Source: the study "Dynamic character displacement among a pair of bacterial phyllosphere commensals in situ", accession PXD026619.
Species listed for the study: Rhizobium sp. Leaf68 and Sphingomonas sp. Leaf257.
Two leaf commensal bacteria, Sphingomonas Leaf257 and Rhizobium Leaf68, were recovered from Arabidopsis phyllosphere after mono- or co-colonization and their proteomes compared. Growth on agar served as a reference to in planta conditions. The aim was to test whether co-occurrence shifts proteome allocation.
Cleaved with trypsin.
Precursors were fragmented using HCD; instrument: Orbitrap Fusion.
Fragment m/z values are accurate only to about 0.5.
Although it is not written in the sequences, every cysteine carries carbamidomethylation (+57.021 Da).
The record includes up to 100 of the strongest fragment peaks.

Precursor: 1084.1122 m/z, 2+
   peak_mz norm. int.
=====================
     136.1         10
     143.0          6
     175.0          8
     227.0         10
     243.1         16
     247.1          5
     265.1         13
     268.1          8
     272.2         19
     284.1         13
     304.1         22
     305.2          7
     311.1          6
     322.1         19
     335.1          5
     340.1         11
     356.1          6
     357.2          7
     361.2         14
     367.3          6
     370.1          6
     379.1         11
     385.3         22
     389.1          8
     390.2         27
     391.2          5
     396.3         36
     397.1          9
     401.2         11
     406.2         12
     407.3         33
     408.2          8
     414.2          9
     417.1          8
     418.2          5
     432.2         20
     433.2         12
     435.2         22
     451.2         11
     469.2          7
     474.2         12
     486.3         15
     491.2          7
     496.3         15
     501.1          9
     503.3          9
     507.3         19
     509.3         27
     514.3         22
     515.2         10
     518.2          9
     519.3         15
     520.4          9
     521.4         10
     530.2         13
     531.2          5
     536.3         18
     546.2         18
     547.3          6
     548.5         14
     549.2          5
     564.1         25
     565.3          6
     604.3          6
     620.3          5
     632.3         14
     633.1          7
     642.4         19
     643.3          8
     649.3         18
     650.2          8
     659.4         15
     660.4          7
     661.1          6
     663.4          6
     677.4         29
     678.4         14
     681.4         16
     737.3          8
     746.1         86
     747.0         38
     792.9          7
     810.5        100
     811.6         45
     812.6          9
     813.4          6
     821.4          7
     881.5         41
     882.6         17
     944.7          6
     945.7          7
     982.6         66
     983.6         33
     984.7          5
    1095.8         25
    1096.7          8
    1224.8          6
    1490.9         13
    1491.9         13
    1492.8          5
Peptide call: YTGILEPGIQITAPAPIASVR (high, 99%)
PTMs: none
Chemical formula: C99H163N25O29
Calculated monoisotopic mass: 2166.2049 Da
Bonds covered: 12 of 20
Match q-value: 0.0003
Measured neutral mass: 2166.210 Da
Peak labels: y1 175.0; b2-H2O 247.1; b2 265.1; b3-H2O 304.1; b3 322.1; y3 361.2; a4 407.3; y4-H2O 414.2; b4-H2O 417.1; y4 432.2; b4 435.2; b5-H2O 530.2; b5-H2O M+1 531.2; y11 2+ or b5 548.5; y6 642.4; y6 M+1 643.3; a6 649.3; b6-H2O 659.4; b6-H2O M+1 660.4; b6 677.4; b6 M+1 678.4; y15 2+ 746.1; y8 810.5; y8 M+1 811.6; y9 881.5; y9 M+1 882.6; y10 982.6; y10 M+1 983.6; y11 1095.8; y11 M+1 1096.7; y15 1490.9; y15 M+1 1491.9